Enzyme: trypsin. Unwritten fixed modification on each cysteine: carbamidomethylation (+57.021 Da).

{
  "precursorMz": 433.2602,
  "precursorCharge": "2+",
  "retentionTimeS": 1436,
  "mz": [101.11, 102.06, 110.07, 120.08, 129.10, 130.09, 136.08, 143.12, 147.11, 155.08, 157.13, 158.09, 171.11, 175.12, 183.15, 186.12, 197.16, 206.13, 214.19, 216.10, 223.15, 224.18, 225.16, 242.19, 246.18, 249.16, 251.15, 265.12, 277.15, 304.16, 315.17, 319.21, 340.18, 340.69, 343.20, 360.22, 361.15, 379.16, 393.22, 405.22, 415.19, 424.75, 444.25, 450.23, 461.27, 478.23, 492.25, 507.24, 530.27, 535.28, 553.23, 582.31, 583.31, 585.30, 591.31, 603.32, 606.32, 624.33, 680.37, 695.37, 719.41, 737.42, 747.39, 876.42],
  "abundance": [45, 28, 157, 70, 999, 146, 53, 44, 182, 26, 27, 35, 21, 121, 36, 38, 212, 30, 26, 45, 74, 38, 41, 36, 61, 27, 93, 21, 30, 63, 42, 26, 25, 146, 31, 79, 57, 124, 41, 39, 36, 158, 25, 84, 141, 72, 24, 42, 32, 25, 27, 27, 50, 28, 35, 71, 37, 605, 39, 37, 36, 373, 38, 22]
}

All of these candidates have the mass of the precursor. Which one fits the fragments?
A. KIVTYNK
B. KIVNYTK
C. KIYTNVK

Choice C, KIYTNVK. Looking at matched b and y ions, we get 5 for A, 5 for B and 8 for C.

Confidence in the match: confident
Explained peaks: 147.11 y1, 246.18 y2, 360.22 y3, 461.27 y4, 624.33 y5, 737.42 y6, 242.19 b2, 719.41 b6, 129.10 y1-H2O, 130.09 y1-NH3, 343.20 y3-NH3, 444.25 y4-NH3, 606.32 y5-H2O, 304.16 y5-NH3 2+, 224.18 b2-H2O, 225.16 b2-NH3, 603.32 b5-NH3, 101.11 a1, 214.19 a2, 424.75 precursor-NH3 2+, 216.10 int. TN, 249.16 int. IY-CO, 265.12 int. YT, 277.15 int. IY, 315.17 int. TNV, 361.15 int. YTN-H2O, 379.16 int. YTN, 478.23 int. YTNV, 492.25 int. IYTN, 136.08 immonium Y